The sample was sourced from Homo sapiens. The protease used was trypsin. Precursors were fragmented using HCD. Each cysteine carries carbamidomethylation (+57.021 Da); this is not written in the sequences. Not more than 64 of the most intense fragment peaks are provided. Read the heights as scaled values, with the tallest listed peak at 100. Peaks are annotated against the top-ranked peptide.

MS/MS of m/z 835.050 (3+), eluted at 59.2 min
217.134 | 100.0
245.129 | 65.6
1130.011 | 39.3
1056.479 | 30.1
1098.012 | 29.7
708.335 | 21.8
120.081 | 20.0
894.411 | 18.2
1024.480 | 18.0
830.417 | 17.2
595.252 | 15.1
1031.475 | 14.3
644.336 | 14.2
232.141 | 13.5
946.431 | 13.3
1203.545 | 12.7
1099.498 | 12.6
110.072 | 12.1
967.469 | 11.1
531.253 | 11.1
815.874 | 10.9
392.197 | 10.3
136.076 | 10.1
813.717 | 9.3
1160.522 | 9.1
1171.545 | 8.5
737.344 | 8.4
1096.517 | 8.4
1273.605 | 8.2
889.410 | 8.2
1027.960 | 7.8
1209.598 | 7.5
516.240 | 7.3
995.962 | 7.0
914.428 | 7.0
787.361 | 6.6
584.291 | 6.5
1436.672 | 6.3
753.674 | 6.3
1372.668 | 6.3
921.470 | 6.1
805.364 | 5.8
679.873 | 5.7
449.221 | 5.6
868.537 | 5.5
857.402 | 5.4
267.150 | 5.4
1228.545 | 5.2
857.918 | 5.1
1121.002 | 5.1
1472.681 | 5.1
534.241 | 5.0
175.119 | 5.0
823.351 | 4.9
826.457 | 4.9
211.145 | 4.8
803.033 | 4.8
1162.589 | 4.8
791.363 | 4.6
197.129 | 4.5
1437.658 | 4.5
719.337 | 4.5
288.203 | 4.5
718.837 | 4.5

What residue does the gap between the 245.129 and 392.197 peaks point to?
Here the gap is 147.068, a match for phenylalanine (F) with its residue mass of 147.068.

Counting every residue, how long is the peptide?
Residue count: 20.

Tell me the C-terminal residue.
That is arginine (R).

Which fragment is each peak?
imm H = 110.072, imm F = 120.081, imm Y = 136.076, y1 = 175.119, a2 = 217.134, y2 = 232.141, b2 = 245.129, b3 = 392.197, b4 = 449.221, y8 2+ = 516.240, y5-CH4SO = 531.253, b9 2+ = 534.241, y5 = 595.252, y6-CH4SO = 644.336, y6 = 708.335, y11 2+ = 718.837, y11 2+ M+1 = 719.337, y18 3+ = 753.674, y12 2+ = 787.361, b13 2+ = 805.364, parent-CH4SO 3+ = 813.717, y13 2+ = 815.874, y7-CH4SO = 830.417, y14 2+ = 889.410, y7 = 894.411, y15-CH4SO 2+ = 914.428, y15 2+ = 946.431, y16-CH4SO 2+ = 995.962, y17-CH4SO 2+ = 1024.480, y16 2+ = 1027.960, y8 = 1031.475, y17 2+ = 1056.479, y9-CH4SO = 1096.517, y18-CH4SO 2+ = 1098.012, y18-H2O 2+ = 1121.002, y18 2+ = 1130.011, y9 = 1160.522, y19-CH4SO 2+ = 1171.545, y19 2+ = 1203.545, y10-CH4SO = 1209.598, y10 = 1273.605, y11-CH4SO = 1372.668, y11 = 1436.672

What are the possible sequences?
PFFGYNFGHYLEHWLSM[+15.9949]EGR (confidence 99%)